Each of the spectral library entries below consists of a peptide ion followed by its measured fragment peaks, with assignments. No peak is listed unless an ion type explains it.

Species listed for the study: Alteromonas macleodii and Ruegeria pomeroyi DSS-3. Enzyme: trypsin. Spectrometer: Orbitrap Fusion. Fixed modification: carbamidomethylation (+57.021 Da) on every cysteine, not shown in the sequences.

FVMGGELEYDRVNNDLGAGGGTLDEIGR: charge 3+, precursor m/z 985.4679
175.119 67 y1
187.071 28 int(GE)
189.069 40 int(MG)
215.115 24 y2-NH3
215.139 23 int(TL)
219.149 999 a2
232.140 89 y2
243.134 31 int(EL)
244.092 68 int(GGE)
246.091 57 int(MGG)
247.144 623 b2
344.120 36 int(NND)
345.224 122 y3
357.176 44 int(GGEL)
360.172 22 b3-H2O
375.132 93 int(MGGE)
378.183 26 b3
435.204 31 b4
456.256 22 y4-H2O
474.266 336 y4
589.292 105 y5
621.266 37 b6
702.378 78 y6
734.356 22 b7
803.426 40 y7
860.452 76 y8
863.394 23 b8
899.445 28 y9-H2O
907.459 154 y18^2
917.468 172 y9
964.971 63 y19^2
974.489 457 y10
1037.991 27 y20-NH3^2
1045.526 175 y11
1046.515 209 y20^2
1084.537 24 y12-H2O
1085.526 31 y12-NH3
1102.544 571 y12
1111.026 151 y21^2
1167.569 180 y22^2
1215.630 272 y13
1260.609 121 y24^2
1280.601 63 y25-NH3^2
1289.120 397 y25^2
1297.583 21 b11
1330.661 42 y14
1345.639 43 y26-H2O^2
1346.127 90 y26-NH3^2
1354.632 445 y26^2
1379.616 22 b12-NH3
1396.646 25 b12
1444.698 29 y15
1510.682 30 b13
1558.747 21 y16
1739.760 34 b15
2234.991 21 b22-H2O
Probability correct: 0.99

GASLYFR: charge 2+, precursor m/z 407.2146
158.092 135 y1-NH3
159.076 52 int(AS)
173.128 480 int(SL-CO)
175.119 626 y1
183.113 73 int(SL-H2O)
198.087 104 b3-H2O
201.123 403 int(SL)
216.098 135 b3
283.143 117 int(YF-CO)
305.160 193 y2-NH3
311.139 34 int(YF)
311.171 69 b4-H2O
322.186 271 y2
334.184 22 y5-H2O^2
364.185 19 int(SLY)
468.224 94 y3-NH3
485.250 999 y3
598.334 310 y4
685.365 568 y5
Probability correct: 0.99